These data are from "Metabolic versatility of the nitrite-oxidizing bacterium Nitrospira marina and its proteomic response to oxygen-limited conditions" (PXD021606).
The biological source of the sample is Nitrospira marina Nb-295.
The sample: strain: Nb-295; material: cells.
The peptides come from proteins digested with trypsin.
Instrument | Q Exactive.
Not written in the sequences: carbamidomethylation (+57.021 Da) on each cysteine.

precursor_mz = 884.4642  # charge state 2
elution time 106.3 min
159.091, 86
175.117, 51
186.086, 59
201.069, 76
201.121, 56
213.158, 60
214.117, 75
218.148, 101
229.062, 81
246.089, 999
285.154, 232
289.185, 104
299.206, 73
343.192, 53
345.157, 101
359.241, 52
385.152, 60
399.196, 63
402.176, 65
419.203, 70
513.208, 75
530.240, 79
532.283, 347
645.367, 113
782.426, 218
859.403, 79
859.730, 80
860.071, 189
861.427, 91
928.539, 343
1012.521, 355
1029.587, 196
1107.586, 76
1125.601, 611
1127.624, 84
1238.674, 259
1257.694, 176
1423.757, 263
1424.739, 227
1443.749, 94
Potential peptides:
1) MNVGQILETHLGWAAK (near certain)
Formula: C79H126N22O22S; Error: +0.0 ppm; Intensity explained: 69%; Cleavages seen: 11 of 15; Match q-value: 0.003; Protein match: DNA-directed RNA polymerase subunit beta (rpoB, A0A0K2GAJ6); Position in protein: 1135-1150; Measured neutral mass: 1766.914 Da; Residues whose order the peaks leave open: M1-N2, E8-T9, G12-W13, A15-K16
Fragment ions:
- imm. W, 159.091
- int(GQ), 186.086
- y2-NH3, 201.121
- int(NV), 214.117
- y2, 218.148
- b2-NH3, 229.062
- b2, 246.089
- int(VGQ), 285.154
- y3, 289.185
- b3, 345.157
- b4-NH3, 385.152
- int(NVGQ), 399.196
- b4, 402.176
- b5-NH3, 513.208
- b5, 530.240
- y5, 532.283
- y6, 645.367
- y7, 782.426
- y9, 1012.521
- y10-H2O, 1107.586
- y10, 1125.601
- y11, 1238.674
- y13, 1423.757